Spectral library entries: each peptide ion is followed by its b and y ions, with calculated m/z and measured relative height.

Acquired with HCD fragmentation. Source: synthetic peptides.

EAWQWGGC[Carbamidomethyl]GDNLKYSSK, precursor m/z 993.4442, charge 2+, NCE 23
(147.11, 6) "y1+"
(234.14, 11) "y2+"
(321.18, 29) "y3+"
(387.17, 15) "b3+"
(484.24, 40) "y4+"
(515.22, 29) "b4+"
(612.34, 18) "y5+"
(643.30, 4) "y12++"
(701.30, 22) "b5+"
(736.34, 20) "y13++"
(758.33, 7) "b6+"
(800.36, 54) "y14++"
(839.46, 23) "y7+"
(893.40, 93) "y15++"
(920.39, 7) "b16++"
(928.92, 21) "y16++"
(954.49, 3) "y8+"
(1011.51, 18) "y9+"
(1147.43, 10) "b10+"
(1171.54, 14) "y10+"
(1228.56, 29) "y11+"
(1285.58, 100) "y12+"
(1374.55, 12) "b12+"
(1471.66, 86) "y13+"
(1502.65, 8) "b13+"
(1599.72, 10) "y14+"
(1665.71, 17) "b14+"
(1752.74, 6) "b15+"

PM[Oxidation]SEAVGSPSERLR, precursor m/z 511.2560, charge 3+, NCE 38
(175.12, 73) "y1+"
(245.10, 39) "b2+"
(288.20, 8) "y2+"
(379.22, 35) "y6++"
(422.74, 16) "y7++"
(451.25, 38) "y8++"
(500.78, 42) "y9++"
(536.30, 56) "y10++"
(600.82, 24) "y11++"
(644.34, 100) "y12++"
(717.85, 11) "y13++"
(757.43, 21) "y6+"
(844.46, 9) "y7+"
(901.48, 24) "y8+"

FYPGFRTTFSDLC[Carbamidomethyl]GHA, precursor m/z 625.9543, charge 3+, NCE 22
(227.11, 1) "y2+"
(279.13, 1) "y5++"
(311.14, 10) "b2+"
(380.16, 1) "y7++"
(408.19, 1) "b3+"
(444.17, 2) "y4+"
(453.69, 1) "y8++"
(557.25, 2) "y5+"
(632.79, 1) "y11++"
(672.28, 1) "y6+"
(706.32, 1) "y12++"
(734.84, 5) "y13++"
(759.31, 2) "y7+"
(783.36, 100) "y14++"
(864.89, 1) "y15++"
(869.43, 1) "b7+"
(906.38, 1) "y8+"
(970.48, 1) "b8+"
(1007.43, 1) "y9+"
(1108.47, 1) "y10+"

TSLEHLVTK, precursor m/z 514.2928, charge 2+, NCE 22
(147.11, 20) "y1+"
(189.09, 42) "b2+"
(248.16, 38) "y2+"
(302.17, 9) "b3+"
(347.23, 14) "y3+"
(363.71, 2) "y6++"
(390.72, 2) "b7++"
(420.25, 100) "y7++"
(431.21, 12) "b4+"
(441.24, 2) "b8++"
(460.31, 14) "y4+"
(463.77, 59) "y8++"
(568.27, 11) "b5+"
(597.37, 41) "y5+"
(681.36, 14) "b6+"
(726.41, 54) "y6+"
(780.43, 31) "b7+"
(839.50, 55) "y7+"
(881.47, 18) "b8+"
(926.53, 7) "y8+"

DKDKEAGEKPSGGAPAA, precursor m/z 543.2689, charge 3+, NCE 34
(161.09, 5) "y2+"
(244.13, 7) "b2+"
(258.14, 71) "y3+"
(308.65, 1) "b5++"
(329.18, 1) "y4+"
(344.17, 1) "b6++"
(359.16, 7) "b3+"
(372.68, 1) "b7++"
(386.20, 1) "y5+"
(437.20, 1) "b8++"
(443.22, 1) "y6+"
(471.24, 1) "y11++"
(487.25, 4) "b4+"
(501.25, 2) "b9++"
(506.76, 1) "y12++"
(549.77, 1) "b10++"
(593.29, 1) "b11++"
(616.29, 3) "b5+"
(621.80, 1) "b12++"
(627.31, 2) "y8+"
(635.33, 1) "y14++"
(650.31, 6) "b13++"
(685.83, 100) "b14++"
(687.33, 4) "b6+"
(692.84, 1) "y15++"
(734.36, 3) "b15++"
(744.35, 1) "b7+"
(756.89, 1) "y16++"
(769.88, 12) "b16++"
(873.39, 4) "b8+"
(941.47, 1) "y11+"
(1001.49, 2) "b9+"
(1012.51, 1) "y12+"

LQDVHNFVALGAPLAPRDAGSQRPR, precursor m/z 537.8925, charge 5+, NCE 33
(175.12, 12) "y1+"
(242.15, 39) "b2+"
(272.17, 6) "y2+"
(297.16, 2) "b5++"
(354.18, 17) "b6++"
(357.18, 7) "b3+"
(386.21, 48) "y7++"
(404.22, 2) "y11+++"
(427.71, 9) "b7++"
(441.91, 3) "y12+++"
(474.26, 100) "y13+++"
(477.25, 4) "b8++"
(497.94, 17) "y14+++"
(516.95, 93) "y15+++"
(554.64, 44) "y16+++"
(570.31, 13) "y10++"
(578.32, 39) "y17+++"
(593.30, 7) "b5+"
(597.82, 6) "b11++"
(605.82, 14) "y11++"
(611.35, 7) "y18+++"
(633.34, 10) "b12++"
(660.37, 6) "y19+++"
(662.37, 16) "y12++"
(698.38, 6) "y20+++"
(707.35, 13) "b6+"
(710.89, 92) "y13++"
(738.40, 3) "b14++"
(744.07, 2) "y21+++"
(746.41, 10) "y14++"
(753.39, 6) "b22+++"
(771.42, 6) "y7+"
(774.92, 80) "y15++"
(815.44, 3) "y23+++"
(822.45, 3) "b16++"
(831.46, 15) "y16++"
(854.42, 20) "b7+"
(866.98, 23) "y17++"
(886.45, 3) "y8+"
(916.52, 4) "y18++"
(953.48, 10) "b8+"
(1024.52, 9) "b9+"

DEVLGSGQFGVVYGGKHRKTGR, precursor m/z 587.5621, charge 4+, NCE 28
(175.12, 4) "y1+"
(245.08, 97) "b2+"
(344.15, 46) "b3+"
(377.73, 2) "y6++"
(420.24, 2) "y11+++"
(457.23, 5) "b4+"
(470.28, 2) "y8++"
(472.27, 3) "y13+++"
(498.79, 9) "y9++"
(521.30, 6) "y14+++"
(563.98, 2) "y15+++"
(580.33, 19) "y10++"
(582.99, 14) "y16+++"
(612.00, 21) "y17+++"
(629.86, 32) "y11++"
(631.01, 100) "y18+++"
(668.70, 87) "y19+++"
(672.35, 1) "b19+++"
(679.39, 11) "y12++"
(701.72, 14) "y20+++"
(707.90, 62) "y13++"
(781.44, 52) "y14++"
(845.47, 6) "y15++"
(873.98, 13) "y16++"
(917.50, 8) "y17++"
(946.01, 23) "y18++"

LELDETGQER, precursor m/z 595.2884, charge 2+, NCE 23
(175.12, 3) "y1+"
(243.13, 89) "b2+"
(304.16, 3) "y2+"
(356.22, 13) "b3+"
(432.22, 2) "y3+"
(471.24, 8) "b4+"
(474.23, 26) "y8++"
(489.24, 21) "y4+"
(538.75, 6) "y9++"
(590.29, 25) "y5+"
(600.29, 7) "b5+"
(701.34, 6) "b6+"
(719.33, 21) "y6+"
(758.36, 1) "b7+"
(834.36, 50) "y7+"
(886.42, 1) "b8+"
(947.44, 100) "y8+"
(1015.46, 2) "b9+"
(1076.49, 8) "y9+"

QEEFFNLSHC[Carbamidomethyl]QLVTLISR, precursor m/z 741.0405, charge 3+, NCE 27
(175.12, 6) "y1+"
(258.11, 25) "b2+"
(262.15, 11) "y2+"
(295.19, 2) "y5++"
(344.72, 2) "y6++"
(375.24, 17) "y3+"
(387.15, 12) "b3+"
(488.32, 18) "y4+"
(534.22, 2) "b4+"
(545.31, 5) "y9++"
(589.37, 68) "y5+"
(613.84, 29) "y10++"
(646.77, 5) "b10++"
(657.35, 49) "y11++"
(688.44, 49) "y6+"
(710.80, 2) "b11++"
(713.90, 31) "y12++"
(767.34, 2) "b12++"
(770.92, 85) "y13++"
(795.33, 1) "b6+"
(801.52, 21) "y7+"
(844.45, 100) "y14++"
(908.41, 1) "b7+"
(917.99, 50) "y15++"
(923.94, 1) "b15++"
(929.58, 15) "y8+"
(982.51, 61) "y16++"
(1047.03, 12) "y17++"
(1089.61, 20) "y9+"
(1226.67, 5) "y10+"
(1313.70, 6) "y11+"
(1426.78, 1) "y12+"

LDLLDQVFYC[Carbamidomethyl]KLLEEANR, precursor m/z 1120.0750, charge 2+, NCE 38
(175.12, 33) "y1+"
(229.12, 94) "b2+"
(342.20, 100) "b3+"
(360.20, 37) "y3+"
(455.29, 12) "b4+"
(489.24, 40) "y4+"
(570.31, 15) "b5+"
(618.28, 13) "y5+"
(731.37, 50) "y6+"
(844.45, 65) "y7+"
(972.55, 38) "y8+"
(1132.58, 65) "y9+"
(1295.64, 70) "y10+"
(1442.71, 84) "y11+"
(1541.78, 13) "y12+"